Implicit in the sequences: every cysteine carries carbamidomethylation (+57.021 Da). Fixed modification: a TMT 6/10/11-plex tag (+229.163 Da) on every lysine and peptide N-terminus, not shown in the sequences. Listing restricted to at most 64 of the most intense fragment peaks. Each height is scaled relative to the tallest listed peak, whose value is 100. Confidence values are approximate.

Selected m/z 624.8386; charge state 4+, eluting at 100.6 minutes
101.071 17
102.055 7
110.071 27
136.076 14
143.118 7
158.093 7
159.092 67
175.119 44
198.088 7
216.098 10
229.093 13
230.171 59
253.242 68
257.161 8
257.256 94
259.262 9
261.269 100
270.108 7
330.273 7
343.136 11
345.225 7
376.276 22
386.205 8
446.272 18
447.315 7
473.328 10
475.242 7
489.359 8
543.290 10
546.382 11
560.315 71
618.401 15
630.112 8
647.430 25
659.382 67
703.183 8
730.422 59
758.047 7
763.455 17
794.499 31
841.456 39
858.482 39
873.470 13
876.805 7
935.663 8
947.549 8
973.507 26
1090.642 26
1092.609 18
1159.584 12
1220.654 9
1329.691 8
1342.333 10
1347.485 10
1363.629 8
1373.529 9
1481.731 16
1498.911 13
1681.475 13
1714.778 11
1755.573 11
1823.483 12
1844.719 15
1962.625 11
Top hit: GKEHIGQEWDQAVNTAVR (prob. 0.99)
Mods: only the fixed ones
Theoretical neutral mass: 2495.3287 Da
Mass error: -1.3 ppm
Matched intensity: 44%
Cleavages seen: 9 of 17
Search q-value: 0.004
Protein: Erythrocyte membrane protein band 4.1 (MGAL_10B051816, A0A8B6ENJ2)
Residues: 556-573
Taxon: Mytilus galloprovincialis
Measured neutral mass: 2495.325 Da
Order not shown by the fragments: G1-E8, A16-V17
Peak identities: {"101.071": "imm(Q)", "102.055": "imm(E)", "110.071": "imm(H)", "158.093": "y1-17", "159.092": "imm(W)", "175.119": "y1", "230.171": "cleaved tag", "257.161": "y2-17", "345.225": "y3", "386.205": "int. AVNT", "446.272": "y4", "543.290": "y5-17", "560.315": "y5", "659.382": "y6", "730.422": "y7", "841.456": "y8-17", "858.482": "y8", "973.507": "y9", "1159.584": "y10"}

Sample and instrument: Sample origin: Mytilus galloprovincialis. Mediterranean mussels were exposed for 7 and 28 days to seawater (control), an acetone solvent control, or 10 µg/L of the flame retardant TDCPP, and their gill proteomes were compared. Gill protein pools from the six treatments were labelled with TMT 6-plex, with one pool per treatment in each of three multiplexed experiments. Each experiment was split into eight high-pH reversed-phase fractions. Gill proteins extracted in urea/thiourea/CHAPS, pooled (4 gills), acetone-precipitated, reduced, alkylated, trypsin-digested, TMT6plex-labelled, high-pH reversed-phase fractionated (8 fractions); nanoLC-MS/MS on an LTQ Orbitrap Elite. Recorded for this sample: run type: fraction series; material: gills; mixed conditions: control, solvent control (acetone) and TDCPP 10 µg/L at 7 and 28 days; extract: high pH reversed-phase peptide fraction; fraction: fraction 5. Enzyme: trypsin. MS used: LTQ Orbitrap Elite.